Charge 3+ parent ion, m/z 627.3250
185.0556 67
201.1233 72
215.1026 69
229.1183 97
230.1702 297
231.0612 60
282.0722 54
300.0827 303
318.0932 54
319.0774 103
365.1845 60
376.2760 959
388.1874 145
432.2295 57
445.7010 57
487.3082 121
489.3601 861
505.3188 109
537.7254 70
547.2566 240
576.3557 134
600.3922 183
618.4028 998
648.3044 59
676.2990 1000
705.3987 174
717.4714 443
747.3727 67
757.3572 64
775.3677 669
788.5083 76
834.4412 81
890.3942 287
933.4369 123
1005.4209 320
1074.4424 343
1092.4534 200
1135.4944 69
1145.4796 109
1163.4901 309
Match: (tmt)-SDDEVDDSAVELK(tmt)
P(correct): 0.99
Chemical formula: C73[13C]8H132N16[15N]2O32 | Calculated monoisotopic mass: 1878.9464 Da | Observed mass: 1878.953 Da
Peaks accounted for: int EV-CO = 201.1233, int VD = 215.1026, int EV = 229.1183, whole tag = 230.1702, int DD = 231.0612, int DDS-H2O = 300.0827, int DDS = 318.0932, y1 = 376.2760, b2 = 432.2295, y2 = 489.3601, b3 = 547.2566, y3-H2O = 600.3922, y3 = 618.4028, a4 = 648.3044, b4 = 676.2990, y4 = 717.4714, a5 = 747.3727, b5-H2O = 757.3572, b5 = 775.3677, y5 = 788.5083, b6 = 890.3942, b7 = 1005.4209, b8-H2O = 1074.4424, b8 = 1092.4534, a9 = 1135.4944, b9-H2O = 1145.4796, b9 = 1163.4901

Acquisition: The origin of the sample is Mus musculus. The sample: strain: C57BL/6J; material: quadriceps muscle; extract: TiO2 phosphopeptide enrichment (acetyl-lysine flow-through); sex: male; mixed groups: young, aged, aged + Corylin, pooled reference. Digestion: trypsin. Measurements were performed with Orbitrap Fusion Lumos as the instrument.